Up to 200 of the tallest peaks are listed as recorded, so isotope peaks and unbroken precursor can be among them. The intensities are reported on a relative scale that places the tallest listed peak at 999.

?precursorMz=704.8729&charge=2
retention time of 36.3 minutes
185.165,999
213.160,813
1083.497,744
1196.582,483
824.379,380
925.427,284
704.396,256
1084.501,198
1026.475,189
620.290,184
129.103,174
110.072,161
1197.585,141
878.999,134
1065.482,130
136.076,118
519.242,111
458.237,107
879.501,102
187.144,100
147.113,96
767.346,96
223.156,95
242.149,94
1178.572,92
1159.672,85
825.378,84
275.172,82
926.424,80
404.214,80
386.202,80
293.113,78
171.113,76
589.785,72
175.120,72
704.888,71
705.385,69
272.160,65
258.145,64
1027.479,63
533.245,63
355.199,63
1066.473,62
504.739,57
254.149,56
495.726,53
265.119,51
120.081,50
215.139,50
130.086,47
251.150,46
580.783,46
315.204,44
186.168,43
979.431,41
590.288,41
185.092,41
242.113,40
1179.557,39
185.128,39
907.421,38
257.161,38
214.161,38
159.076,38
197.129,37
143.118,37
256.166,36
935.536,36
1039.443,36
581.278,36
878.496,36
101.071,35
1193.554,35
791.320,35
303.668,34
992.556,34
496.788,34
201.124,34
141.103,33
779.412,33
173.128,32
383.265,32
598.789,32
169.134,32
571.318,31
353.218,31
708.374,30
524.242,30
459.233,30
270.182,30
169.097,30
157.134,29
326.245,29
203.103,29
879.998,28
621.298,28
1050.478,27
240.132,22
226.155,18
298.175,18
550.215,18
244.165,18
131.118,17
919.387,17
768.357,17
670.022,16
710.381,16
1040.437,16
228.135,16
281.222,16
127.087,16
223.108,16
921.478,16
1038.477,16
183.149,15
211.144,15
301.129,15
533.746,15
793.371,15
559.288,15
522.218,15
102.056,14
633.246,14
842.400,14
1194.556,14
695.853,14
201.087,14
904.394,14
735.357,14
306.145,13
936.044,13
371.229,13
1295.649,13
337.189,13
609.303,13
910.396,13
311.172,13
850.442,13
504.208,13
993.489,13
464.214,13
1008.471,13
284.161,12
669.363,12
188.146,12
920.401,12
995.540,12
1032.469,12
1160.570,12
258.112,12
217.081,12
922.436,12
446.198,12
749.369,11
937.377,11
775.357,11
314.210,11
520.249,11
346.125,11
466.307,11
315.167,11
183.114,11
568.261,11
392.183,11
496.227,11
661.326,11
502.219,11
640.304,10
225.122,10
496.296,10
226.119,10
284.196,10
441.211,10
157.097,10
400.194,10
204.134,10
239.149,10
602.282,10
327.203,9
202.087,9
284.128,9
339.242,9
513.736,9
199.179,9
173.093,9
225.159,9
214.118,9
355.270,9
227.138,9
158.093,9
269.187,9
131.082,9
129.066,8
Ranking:
1. LVIGTTGFTDEQK, probability 99%
Modified residues: none
Elemental formula: C62H101N15O22
Calculated mass: 1407.7246 Da
Mass error: +4.7 ppm
Share of listed intensity explained: 63%
Cleavages seen: 11 of 12
Peak identities: 101.071 (Q immonium), 102.056 (E immonium), 120.081 (F immonium), 129.103 (y1-H2O), 130.086 (y1-NH3), 131.082 (internal-GT-CO), 143.118 (internal-IG-CO), 147.113 (y1), 159.076 (internal-GT), 171.113 (internal-IG), 185.092 (internal-TT-H2O), 185.165 (a2), 186.168 (a2+i), 203.103 (internal-TT), 213.160 (b2), 214.161 (b2+i), 217.081 (internal-TD), 254.149 (internal-IGT-H2O), 257.161 (y2-H2O), 258.145 (y2-NH3), 270.182 (internal-VIG), 272.160 (internal-IGT), 275.172 (y2), 306.145 (internal-TGF), 326.245 (b3), 346.125 (internal-TDE), 355.270 (a4), 371.229 (internal-VIGT), 383.265 (b4), 386.202 (y3-H2O), 404.214 (y3), 466.307 (b5-H2O), 502.219 (y4-NH3), 504.739 (y9-H2O^2), 513.736 (y9^2), 519.242 (y4), 520.249 (y4+i), 533.245 (y10-H2O^2), 533.746 (y10-H2O^2+i), 589.785 (y11-H2O^2), 590.288 (y11-H2O^2+i), 598.789 (y11^2), 602.282 (y5-H2O), 620.290 (y5), 621.298 (y5+i), 824.379 (y7), 825.378 (y7+i), 907.421 (y8-H2O), 925.427 (y8), 926.424 (y8+i), 1008.471 (y9-H2O), 1026.475 (y9), 1027.479 (y9+i), 1065.482 (y10-H2O), 1083.497 (y10), 1084.501 (y10+i), 1178.572 (y11-H2O), 1179.557 (y11-NH3), 1196.582 (y11), 1197.585 (y11+i), 1295.649 (y12)

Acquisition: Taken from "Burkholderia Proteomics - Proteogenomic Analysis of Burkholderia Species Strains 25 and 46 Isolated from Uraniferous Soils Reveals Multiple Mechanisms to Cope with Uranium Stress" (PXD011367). The sample was prepared from Burkholderia sp. H5.7(2011). Conditions of this sample: strain: SRS-46; genome: SAMN08567954; material: cells; treatment: untreated (no uranium); dose: 0 µM uranium; time: 1 day; medium: 4 M medium with 0.04% yeast extract. Proteolytic enzyme: trypsin. These spectra were measured on Q Exactive.